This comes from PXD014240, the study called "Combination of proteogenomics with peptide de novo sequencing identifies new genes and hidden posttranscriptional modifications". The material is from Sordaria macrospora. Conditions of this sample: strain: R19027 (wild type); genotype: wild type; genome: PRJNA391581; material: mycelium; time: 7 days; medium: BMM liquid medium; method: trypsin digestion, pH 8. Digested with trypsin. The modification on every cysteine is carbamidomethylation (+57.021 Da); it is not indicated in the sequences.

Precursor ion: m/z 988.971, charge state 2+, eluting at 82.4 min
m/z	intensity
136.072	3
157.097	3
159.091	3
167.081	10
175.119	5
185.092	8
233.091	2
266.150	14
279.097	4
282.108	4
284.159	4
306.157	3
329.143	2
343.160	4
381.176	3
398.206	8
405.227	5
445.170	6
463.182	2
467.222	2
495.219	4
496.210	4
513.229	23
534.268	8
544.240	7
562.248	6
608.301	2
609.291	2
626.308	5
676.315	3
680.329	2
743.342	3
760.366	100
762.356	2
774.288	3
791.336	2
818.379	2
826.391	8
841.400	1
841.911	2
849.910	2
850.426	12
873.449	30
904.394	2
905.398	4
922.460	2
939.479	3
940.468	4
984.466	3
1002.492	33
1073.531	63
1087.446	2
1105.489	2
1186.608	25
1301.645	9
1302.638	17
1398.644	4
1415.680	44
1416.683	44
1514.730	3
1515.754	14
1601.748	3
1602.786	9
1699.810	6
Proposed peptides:
#1 YDPSVNDLAEIPEEVMR	0.99
Elemental formula: C85H133N21O31S
Protein match: Fe2OG dioxygenase domain-containing protein (SMACR_07612, A0A8S9A2W1)
Position in protein: 144-160
Species: Sordaria macrospora
Order not shown by the fragments: Y1-D2, P3-S4, P12-E13
Peak assignments: 157.097 (internal PS-28) | 167.081 (internal PS-18) | 175.119 (y1) | 185.092 (internal PS) | 266.150 (internal PSV-18) | 279.097 (b2) | 284.159 (internal PSV) | 306.157 (y2) | 329.143 (internal VND) | 343.160 (internal NDL) | 405.227 (y3) | 445.170 (b4-18) | 463.182 (b4) | 513.229 (internal PSVND) | 534.268 (y4) | 544.240 (b5-18) | 562.248 (b5) | 743.342 (y6-17) | 760.366 (y6) | 774.288 (b7-17) | 841.400 (y15-17(2+)) | 849.910 (y15(2+)) | 873.449 (y7) | 904.394 (b8) | 984.466 (y8-18) | 1002.492 (y8) | 1073.531 (y9) | 1087.446 (b10-17) | 1186.608 (y10) | 1301.645 (y11) | 1398.644 (y12-17) | 1415.680 (y12) | 1416.683 (y12 isotope) | 1514.730 (y13)